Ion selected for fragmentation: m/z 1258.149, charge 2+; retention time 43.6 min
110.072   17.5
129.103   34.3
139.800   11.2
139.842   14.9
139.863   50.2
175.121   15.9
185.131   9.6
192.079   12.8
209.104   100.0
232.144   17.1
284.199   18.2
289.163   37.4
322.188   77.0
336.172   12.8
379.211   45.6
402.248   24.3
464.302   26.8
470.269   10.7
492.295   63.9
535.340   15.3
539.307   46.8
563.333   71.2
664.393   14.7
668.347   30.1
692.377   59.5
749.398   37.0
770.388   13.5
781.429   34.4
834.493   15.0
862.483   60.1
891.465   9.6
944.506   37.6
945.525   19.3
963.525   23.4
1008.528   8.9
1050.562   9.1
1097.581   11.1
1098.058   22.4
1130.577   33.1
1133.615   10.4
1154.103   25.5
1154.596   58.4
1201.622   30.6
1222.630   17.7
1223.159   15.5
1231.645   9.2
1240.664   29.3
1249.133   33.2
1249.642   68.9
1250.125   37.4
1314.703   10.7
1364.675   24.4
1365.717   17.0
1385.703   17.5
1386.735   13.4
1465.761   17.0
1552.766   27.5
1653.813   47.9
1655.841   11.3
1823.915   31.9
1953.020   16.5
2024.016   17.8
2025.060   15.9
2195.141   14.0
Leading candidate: AHIGLAEGITSTYAWYLEHLGGR (prob. 0.99)
Molecular formula: C115H171N31O33
Calculated monoisotopic mass: 2514.2656 Da
Explained intensity: 75%
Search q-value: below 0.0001
Species: Nitratidesulfovibrio vulgaris
Order taken from the database: none
Matched peaks: y1 175.121; y2 232.144; y3 289.163; y4 402.248; y5 539.307; y6 668.347; y7 781.429; y8 944.506; y9 1130.577; y10 1201.622; y11 1364.675; y13 1552.766; y14 1653.813; y16 1823.915; y18 2024.016; y21^2 1154.103; y22^2 1222.630; b2 209.104; b3 322.188; b4 379.211; b5 492.295; b6 563.333; b7 692.377; b8 749.398; b9 862.483; b10 963.525; b11 1050.562; b14 1385.703; b10-18 945.525; b12-18 1133.615; a5 464.302; a6 535.340; p-18^2 1249.133; p-17^2 1249.642; LA internal 185.131; IGL internal 284.199; imm H 110.072; y21^2 13C 1154.596

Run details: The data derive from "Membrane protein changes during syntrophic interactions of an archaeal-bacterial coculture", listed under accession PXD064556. The study's record names Nitratidesulfovibrio vulgaris str. Hildenborough and Methanococcus maripaludis S2. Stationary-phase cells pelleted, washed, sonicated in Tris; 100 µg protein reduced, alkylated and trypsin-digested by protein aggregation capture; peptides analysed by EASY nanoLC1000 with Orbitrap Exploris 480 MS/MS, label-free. Experimental condition: material: whole cells; medium: CCMA medium, anaerobic, 37 °C; time: stationary phase. The digestion used trypsin. Acquisition: HCD on Orbitrap Exploris 480.